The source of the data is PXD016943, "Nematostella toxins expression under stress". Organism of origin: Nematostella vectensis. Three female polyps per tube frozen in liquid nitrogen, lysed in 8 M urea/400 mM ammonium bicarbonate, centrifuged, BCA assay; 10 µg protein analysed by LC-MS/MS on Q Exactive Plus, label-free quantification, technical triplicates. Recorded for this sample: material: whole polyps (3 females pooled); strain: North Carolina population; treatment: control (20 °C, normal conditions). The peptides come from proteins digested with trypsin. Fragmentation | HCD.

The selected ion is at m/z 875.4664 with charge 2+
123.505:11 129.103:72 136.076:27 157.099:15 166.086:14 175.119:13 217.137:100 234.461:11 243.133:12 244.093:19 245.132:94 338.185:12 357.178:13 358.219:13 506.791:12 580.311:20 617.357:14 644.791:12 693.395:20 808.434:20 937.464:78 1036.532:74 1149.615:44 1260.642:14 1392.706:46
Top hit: MLLDQLVEDLELYR (confidence 0.99)
Modifications: none
Mass error: +9.4 ppm
Intensity explained: 77%
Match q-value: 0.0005
From protein: Tropomyosin (NEMVEDRAFT_v1g210012, A7SC63)
Protein positions: 215-228
Protein's organism: Nematostella vectensis
Measured neutral mass: 1748.918 Da
Stretches of unproven order: M1-L2, D4-Q5, E8-D9, E11-L12
Fragment ions:
Y immonium 136.076
y1 175.119
a2 217.137
int(LE) 243.133
int(DQ) 244.093
b2 245.132
y2 338.185
int(LDQ) 357.178
b3 358.219
y4 580.311
y5 693.395
y7 937.464
y8 1036.532
y9 1149.615
y10-NH3 1260.642
y11 1392.706